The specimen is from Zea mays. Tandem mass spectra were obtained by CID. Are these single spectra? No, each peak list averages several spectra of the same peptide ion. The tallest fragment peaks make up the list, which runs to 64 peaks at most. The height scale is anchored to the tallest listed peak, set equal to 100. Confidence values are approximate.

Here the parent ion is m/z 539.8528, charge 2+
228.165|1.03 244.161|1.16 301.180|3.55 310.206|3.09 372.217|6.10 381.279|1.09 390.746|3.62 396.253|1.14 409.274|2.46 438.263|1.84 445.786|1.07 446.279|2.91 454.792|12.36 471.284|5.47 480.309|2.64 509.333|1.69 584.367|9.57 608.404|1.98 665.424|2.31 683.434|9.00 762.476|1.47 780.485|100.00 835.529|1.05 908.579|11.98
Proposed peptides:
* AVKPVLVAGPK: high, 99%
Modified residues: none
Formula: C51H91N13O12
Bonds covered: 8 of 10
Peak identities:
| m/z | ion |
|---|---|
| 780.485 | y8 |
| 454.792 | y9^2+ |
| 908.579 | y9 |
| 584.367 | y6 |
| 683.434 | y7 |
| 372.217 | y4 |
| 471.284 | y5 |
| 390.746 | y8^2+ |
| 301.180 | y3 |
| 310.206 | internal PVL |
| 446.279 | y9-NH3^2+ |
| 480.309 | internal PVLVA |
| 409.274 | internal PVLV |
| 608.404 | b6 |
| 244.161 | y2 |
| 396.253 | b4 |
| 835.529 | b9 |
| 228.165 | internal VK |